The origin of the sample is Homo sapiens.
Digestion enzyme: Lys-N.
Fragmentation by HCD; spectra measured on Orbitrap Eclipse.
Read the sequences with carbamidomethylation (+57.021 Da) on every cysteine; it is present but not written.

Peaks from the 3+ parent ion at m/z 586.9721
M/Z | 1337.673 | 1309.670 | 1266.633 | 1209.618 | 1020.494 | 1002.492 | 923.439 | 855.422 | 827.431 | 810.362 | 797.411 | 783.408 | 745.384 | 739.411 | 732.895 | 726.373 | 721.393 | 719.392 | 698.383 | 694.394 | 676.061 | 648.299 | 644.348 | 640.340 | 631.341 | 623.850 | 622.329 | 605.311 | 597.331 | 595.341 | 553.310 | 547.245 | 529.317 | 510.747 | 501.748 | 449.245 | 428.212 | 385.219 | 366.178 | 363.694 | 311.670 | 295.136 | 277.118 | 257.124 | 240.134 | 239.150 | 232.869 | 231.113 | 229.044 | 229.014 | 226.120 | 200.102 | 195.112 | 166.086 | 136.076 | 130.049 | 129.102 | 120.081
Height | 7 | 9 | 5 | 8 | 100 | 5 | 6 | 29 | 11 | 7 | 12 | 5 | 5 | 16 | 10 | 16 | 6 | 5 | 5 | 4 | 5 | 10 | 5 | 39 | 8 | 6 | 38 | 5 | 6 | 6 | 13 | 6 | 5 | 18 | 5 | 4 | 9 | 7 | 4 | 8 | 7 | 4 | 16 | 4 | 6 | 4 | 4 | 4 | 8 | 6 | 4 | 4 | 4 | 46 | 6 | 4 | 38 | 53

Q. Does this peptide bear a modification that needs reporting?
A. No, none.

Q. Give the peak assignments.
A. y1 +F = 166.086, y6 = 810.362, y7 +L = 923.439, y8 +P = 1020.494, y8^2 = 510.747, b4 = 385.219, b6 +PA = 553.310, b7 +S = 640.340, b8 +V = 739.411, b14^2 = 732.895, b15^2 +E = 797.411, y2-H2O = 277.118, y8-H2O = 1002.492, y8-H2O^2 = 501.748, b2-H2O = 239.150, b2-NH3 = 240.134, b2-H2O^2 = 120.081, b7-H2O = 622.329, b7-H2O^2 = 311.670, b8-H2O = 721.393, b12-NH3^2 = 595.341, internal QA = 200.102, internal AGP = 226.120, internal QAG = 257.124, internal PLRTE = 597.331, internal PLRTEE = 726.373

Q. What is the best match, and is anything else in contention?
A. KQAGPASVPLRTEEEF (99%)

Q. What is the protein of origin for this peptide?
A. Protein disulfide-isomerase A3 (PDIA3, P30101), residues 130 to 145.